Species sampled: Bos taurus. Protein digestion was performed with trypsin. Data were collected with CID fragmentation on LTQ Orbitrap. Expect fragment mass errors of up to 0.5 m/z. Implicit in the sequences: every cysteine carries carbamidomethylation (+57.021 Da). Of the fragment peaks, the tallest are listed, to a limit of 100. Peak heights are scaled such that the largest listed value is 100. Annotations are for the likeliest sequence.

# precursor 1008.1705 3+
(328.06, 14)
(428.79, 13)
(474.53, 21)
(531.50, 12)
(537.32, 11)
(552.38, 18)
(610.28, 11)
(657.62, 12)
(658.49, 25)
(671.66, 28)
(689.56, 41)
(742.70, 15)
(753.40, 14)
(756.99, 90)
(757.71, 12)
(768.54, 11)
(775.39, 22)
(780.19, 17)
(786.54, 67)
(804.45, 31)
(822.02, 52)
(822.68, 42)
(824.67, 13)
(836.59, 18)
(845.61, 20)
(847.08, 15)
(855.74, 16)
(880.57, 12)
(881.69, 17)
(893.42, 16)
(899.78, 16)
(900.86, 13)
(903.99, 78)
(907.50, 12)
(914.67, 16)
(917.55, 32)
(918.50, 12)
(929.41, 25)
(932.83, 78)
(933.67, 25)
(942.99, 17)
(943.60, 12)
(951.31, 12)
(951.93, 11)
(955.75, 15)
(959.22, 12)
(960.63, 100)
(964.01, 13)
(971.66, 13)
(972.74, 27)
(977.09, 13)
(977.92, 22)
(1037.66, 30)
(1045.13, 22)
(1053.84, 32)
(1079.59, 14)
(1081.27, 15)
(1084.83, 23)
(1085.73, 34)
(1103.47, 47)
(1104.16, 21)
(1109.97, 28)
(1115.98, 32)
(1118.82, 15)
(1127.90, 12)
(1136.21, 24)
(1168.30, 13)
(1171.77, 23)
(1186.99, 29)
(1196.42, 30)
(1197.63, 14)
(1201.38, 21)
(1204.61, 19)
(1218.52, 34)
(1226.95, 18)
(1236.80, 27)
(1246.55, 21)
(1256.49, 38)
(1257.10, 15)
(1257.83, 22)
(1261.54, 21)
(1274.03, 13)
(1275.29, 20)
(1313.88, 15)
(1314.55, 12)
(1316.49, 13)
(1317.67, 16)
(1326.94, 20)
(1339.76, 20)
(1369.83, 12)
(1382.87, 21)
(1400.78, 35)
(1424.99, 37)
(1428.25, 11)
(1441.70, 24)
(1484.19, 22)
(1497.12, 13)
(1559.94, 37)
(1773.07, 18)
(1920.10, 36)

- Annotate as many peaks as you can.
  y4 at 474.53, y5 at 531.50, y10++ at 552.38, b12++ at 657.62, y7 or b6 at 689.56, b14++ at 756.99, b7-H2O at 768.54, b7 at 786.54, y8 at 804.45, b15++ at 822.68, y15++ at 855.74, b16++ at 903.99, b8 at 914.67, y9 at 917.55, y9 iso1 at 918.50, a9 at 943.60, b17++ at 960.63, b9 at 971.66, b18++ at 1053.84, y10 at 1103.47, b21++ at 1196.42, b23++ at 1275.29, b12 at 1313.88, b24++ at 1339.76, b26++ at 1424.99, b13 at 1441.70, b17 at 1920.10

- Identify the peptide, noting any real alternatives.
  (pyro)-QVYMALPQGDKVQAMYIWIDGTGEGLR (prob. 0.99)

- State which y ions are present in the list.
  y4, y5, y8, y9, y10 and y15.

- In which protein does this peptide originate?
  Glutamine synthetase (GLUL, P15103), residues 15 to 41.

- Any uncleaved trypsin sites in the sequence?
  The enzyme failed to cut after K11, giving a count of 1.

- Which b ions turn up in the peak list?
  b7, b8, b9, b12, b13, b14, b15, b16, b17, b18, b21, b23, b24 and b26.